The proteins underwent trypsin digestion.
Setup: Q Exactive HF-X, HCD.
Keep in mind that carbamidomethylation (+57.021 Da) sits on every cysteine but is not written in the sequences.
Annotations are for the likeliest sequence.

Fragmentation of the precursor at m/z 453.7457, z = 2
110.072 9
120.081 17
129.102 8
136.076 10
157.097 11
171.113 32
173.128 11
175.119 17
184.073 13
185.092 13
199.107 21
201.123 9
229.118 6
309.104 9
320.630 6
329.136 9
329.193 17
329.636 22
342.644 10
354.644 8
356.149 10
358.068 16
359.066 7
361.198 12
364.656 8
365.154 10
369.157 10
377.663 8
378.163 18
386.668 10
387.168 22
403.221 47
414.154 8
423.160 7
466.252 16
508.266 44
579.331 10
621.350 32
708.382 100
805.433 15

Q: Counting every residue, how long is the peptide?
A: 7 residues.

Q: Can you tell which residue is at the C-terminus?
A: R, arginine.

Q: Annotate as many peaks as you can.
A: 175.119 (y1 +R); 361.198 (y2 +W); 508.266 (y3 +F); 621.350 (y4 +L); 708.382 (y5 +S); 805.433 (y6 +P); 403.221 (y6++); 199.107 (b2 +TP); 171.113 (a2); 157.097 (internal-PS-CO); 173.128 (internal-SL-CO); 185.092 (internal-PS); 201.123 (internal-SL); 120.081 (immonium F)

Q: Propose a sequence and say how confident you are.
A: {"TPSLFWR": "secure, 99%"}

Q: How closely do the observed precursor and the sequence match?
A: The calculated value is m/z 453.7452, and the resulting error is +1.0 ppm.

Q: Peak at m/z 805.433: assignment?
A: You are looking at y6 at m/z 805.433, which corresponds to the last 6 residues (PSLFWR), charge 1+.